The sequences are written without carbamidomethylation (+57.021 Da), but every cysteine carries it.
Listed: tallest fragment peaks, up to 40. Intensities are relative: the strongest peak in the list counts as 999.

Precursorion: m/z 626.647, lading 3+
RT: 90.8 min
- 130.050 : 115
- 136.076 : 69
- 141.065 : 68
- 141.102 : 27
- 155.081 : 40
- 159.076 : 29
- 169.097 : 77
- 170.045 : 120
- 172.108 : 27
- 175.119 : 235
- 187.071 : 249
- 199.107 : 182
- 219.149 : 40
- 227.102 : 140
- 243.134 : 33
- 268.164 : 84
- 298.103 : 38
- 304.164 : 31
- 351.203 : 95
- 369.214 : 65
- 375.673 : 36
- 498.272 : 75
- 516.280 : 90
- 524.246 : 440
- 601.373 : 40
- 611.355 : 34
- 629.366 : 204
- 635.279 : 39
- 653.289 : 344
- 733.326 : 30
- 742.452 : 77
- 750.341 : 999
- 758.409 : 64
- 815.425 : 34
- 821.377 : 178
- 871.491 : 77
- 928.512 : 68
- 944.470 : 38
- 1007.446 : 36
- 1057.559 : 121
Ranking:
- IPGLTFLEGEAPEGYER (confidence 95%)
Modified residues: none
Theoretical neutral mass: 1876.9207 Da
Cleavages seen: 11 of 16
Protein match: DNA-directed RNA polymerase subunit beta' (rpoC, A0AAJ5VCT3)
Position in protein: 627-643
Order not shown by the fragments: I1-G3, L4-F6, G14-Y15
Assigned peaks:
750.341: y6
524.246: y4
653.289: y5
187.071: EG internal
175.119: y1
629.366: b6
199.107: PE-CO internal
821.377: y7
227.102: PE internal
1057.559: b10
516.280: PGLTF internal
268.164: b3
742.452: b7
871.491: b8
169.097: AP internal
136.076: Imm-Y
928.512: b9
369.214: PGLT internal
155.081: PG internal
601.373: a6
635.279: y5-H2O
375.673: y6++
1007.446: y9
611.355: b6-H2O
243.134: LE internal
304.164: y2
159.076: EG-CO internal
141.102: AP-CO internal

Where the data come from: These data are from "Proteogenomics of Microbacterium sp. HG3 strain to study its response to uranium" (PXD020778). The sample is from Microbacterium sp. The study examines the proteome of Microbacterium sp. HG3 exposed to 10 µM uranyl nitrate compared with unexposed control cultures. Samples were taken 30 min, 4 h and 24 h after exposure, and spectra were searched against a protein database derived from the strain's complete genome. The sample was digested using trypsin. The instrument was Q Exactive HF.